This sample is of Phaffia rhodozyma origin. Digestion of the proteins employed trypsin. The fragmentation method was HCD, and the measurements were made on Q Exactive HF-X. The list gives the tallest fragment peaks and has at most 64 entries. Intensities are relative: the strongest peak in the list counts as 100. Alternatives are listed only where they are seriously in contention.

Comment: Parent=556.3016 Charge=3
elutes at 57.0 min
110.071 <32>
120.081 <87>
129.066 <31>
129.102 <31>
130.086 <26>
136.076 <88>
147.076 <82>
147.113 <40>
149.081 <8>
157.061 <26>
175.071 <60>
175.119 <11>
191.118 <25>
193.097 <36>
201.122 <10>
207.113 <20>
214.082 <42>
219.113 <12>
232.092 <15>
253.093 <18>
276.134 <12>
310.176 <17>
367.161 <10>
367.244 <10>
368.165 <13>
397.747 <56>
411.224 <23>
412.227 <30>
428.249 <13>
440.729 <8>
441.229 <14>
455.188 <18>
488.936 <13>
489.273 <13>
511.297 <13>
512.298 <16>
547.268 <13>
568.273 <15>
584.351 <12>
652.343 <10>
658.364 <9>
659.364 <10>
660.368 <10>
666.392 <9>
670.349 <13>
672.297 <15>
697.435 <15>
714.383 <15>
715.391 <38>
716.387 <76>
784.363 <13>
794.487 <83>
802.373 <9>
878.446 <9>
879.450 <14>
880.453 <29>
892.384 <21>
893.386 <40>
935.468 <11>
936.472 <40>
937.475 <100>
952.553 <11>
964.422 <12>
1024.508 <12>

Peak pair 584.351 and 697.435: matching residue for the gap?
The peaks are 113.084 apart, matching leucine or isoleucine (L/I) with residue mass 113.084.

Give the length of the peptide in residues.
It contains 15 residues.

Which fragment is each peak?
147.11,y1 +K
428.25,y4 +PPS
584.35,y5 +R
697.44,y6 +I
794.49,y7 +P
397.75,y7++
952.55,y9 +SA
488.94,y13+++
455.19,b4
568.27,b5 +L
802.37,b7 +FS
129.10,y1-H2O
130.09,y1-NH3
411.22,y4-NH3
784.36,b7-H2O
367.24,internal PIR
110.07,imm(H)
120.08,imm(F)
489.27,y13+++ isotope

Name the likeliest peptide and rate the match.
TTHDLFSAPIRPPSK 99%